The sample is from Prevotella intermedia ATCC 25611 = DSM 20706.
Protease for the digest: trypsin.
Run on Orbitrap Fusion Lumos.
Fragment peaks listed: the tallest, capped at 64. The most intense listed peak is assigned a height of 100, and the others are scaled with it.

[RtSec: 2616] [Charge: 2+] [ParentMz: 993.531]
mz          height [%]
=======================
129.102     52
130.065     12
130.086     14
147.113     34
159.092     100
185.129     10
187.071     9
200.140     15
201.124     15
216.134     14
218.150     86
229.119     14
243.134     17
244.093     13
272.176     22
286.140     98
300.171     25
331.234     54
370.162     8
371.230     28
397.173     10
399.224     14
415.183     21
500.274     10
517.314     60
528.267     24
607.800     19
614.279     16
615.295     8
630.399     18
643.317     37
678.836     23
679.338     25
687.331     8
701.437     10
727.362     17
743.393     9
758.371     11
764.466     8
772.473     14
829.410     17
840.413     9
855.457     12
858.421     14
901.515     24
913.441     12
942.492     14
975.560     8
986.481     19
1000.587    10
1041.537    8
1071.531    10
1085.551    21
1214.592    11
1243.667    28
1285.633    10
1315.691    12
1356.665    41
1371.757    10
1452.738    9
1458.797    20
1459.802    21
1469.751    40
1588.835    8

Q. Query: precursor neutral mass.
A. 1985.047 Da, i.e. (m/z − 1.00728) × 2.

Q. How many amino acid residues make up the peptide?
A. 18 residues long.

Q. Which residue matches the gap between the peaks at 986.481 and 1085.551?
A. The spacing of 99.070 matches valine (V), whose residue mass is 99.068.

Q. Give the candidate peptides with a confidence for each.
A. LGDLESKDQVEAALWIAK
Estimated confidence: confident

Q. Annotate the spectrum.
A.
129.102  y1-H2O+
130.086  y1-NH3+
147.113  y1+
159.092  imm(W)
185.129  internal AL
200.140  y2-H2O+
201.124  y2-NH3+
216.134  internal SK
218.150  y2+
229.119  internal DL
243.134  internal LE
244.093  internal DQ
272.176  internal LW-CO
286.140  b3+
300.171  internal LW
331.234  y3+
371.230  a4+
399.224  b4+
415.183  internal GDLE
500.274  a5+
517.314  y4+
528.267  b5+
607.800  b11++
615.295  b6+
630.399  y5+
643.317  b12++
678.836  b13++
679.338  b13++ M+1
701.437  y6+
743.393  b7+
772.473  y7+
840.413  b8-H2O+
858.421  b8+
901.515  y8+
986.481  b9+
1000.587  y9+
1085.551  b10+
1214.592  b11+
1243.667  y11+
1285.633  b12+
1356.665  b13+
1371.757  y12+
1458.797  y13+
1459.802  y13+ M+1
1469.751  b14+

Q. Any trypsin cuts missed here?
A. Total missed: 1 (after K7).

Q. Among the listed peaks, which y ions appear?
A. y1, y2, y3, y4, y5, y6, y7, y8, y9, y11, y12 and y13.

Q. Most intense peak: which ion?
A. m/z 159.092 is imm(W): the immonium ion of tryptophan.